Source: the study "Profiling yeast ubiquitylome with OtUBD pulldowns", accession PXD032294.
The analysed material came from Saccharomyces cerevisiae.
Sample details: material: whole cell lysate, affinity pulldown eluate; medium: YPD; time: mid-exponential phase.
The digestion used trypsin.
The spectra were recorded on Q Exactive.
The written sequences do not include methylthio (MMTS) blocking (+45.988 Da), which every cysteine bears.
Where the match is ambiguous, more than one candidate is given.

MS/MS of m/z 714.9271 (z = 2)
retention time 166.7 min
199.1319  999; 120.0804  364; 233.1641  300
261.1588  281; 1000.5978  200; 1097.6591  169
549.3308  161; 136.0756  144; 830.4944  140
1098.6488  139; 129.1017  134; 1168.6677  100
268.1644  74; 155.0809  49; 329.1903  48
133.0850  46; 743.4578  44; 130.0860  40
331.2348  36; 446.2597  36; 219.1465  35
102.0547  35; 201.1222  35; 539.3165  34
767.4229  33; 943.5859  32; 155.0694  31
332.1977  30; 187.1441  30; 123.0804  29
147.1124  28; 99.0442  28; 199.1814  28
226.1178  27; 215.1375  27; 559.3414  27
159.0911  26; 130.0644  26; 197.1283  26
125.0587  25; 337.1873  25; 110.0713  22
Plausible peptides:
1) FLAPGLSAIIDALK	firm
Molecular formula: C68H113N15O18; Calculated mass: 1427.8388 Da; Mass error: +0.6 ppm; Order not fixed by the main ion series: F1-L2, A8-I9, A12-L13
Labelled peaks: y1 +K at 147.1124 | y3 +AL at 331.2348 | y4 +D at 446.2597 | y5 +I at 559.3414 | y7 +AI at 743.4578 | y8 +S at 830.4944 | y9 +L at 943.5859 | y10 +G at 1000.5978 | y11 +P at 1097.6591 | y11^2+ at 549.3308 | b2 +FL at 261.1588 | b3 +A at 332.1977 | y1-18 at 129.1017 | y1-17 at 130.0860 | a2 at 233.1641 | internal PG at 155.0809 | internal LS at 201.1222 | internal APG at 226.1178 | internal PGL at 268.1644 | internal PGLSAI at 539.3165 | imm F at 120.0804